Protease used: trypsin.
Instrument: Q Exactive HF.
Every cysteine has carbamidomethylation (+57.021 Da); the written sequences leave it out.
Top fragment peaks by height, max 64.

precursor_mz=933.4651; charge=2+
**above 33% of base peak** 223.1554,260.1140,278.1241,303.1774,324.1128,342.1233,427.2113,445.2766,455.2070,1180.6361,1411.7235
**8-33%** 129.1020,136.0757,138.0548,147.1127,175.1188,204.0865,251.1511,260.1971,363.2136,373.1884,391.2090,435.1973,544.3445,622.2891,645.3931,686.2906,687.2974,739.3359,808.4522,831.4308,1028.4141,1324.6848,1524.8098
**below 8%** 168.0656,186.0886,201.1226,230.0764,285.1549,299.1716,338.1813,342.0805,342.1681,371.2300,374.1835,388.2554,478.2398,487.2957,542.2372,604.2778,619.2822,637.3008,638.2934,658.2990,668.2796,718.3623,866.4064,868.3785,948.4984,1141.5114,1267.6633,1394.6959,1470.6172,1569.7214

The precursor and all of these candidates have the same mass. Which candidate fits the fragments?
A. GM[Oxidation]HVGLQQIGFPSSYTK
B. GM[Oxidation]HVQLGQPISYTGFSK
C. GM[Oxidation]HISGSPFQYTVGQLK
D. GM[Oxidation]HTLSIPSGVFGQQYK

Answer C: GM[Oxidation]HISGSPFQYTVGQLK. Matching the b and y ions to the spectrum gives 4 for A, 4 for B, 17 for C and 5 for D.

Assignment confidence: high, 99%
Fragment ions:
ion	m/z
y1-H2O	129.1020
Imm-Y	136.0757
y1	147.1127
internal GQ	186.0886
internal IS	201.1226
internal HI-CO	223.1554
internal HI	251.1511
y2	260.1971
b3-CH4SO	278.1241
internal VGQ	285.1549
internal GQL	299.1716
b3-H2O	324.1128
internal HIS	338.1813
b3	342.1233
y3-NH3	371.2300
internal PFQ	373.1884
y3	388.2554
b4-CH4SO	391.2090
a4	427.2113
y4	445.2766
b4	455.2070
b5-CH4SO	478.2398
b5	542.2372
y5	544.3445
internal PFQYT	637.3008
y6	645.3931
a7	658.2990
b7-H2O	668.2796
b7	686.2906
y7	808.4522
y15^2	831.4308
y10	1180.6361
y11	1267.6633
y12	1324.6848
y13-NH3	1394.6959
y13	1411.7235
y14	1524.8098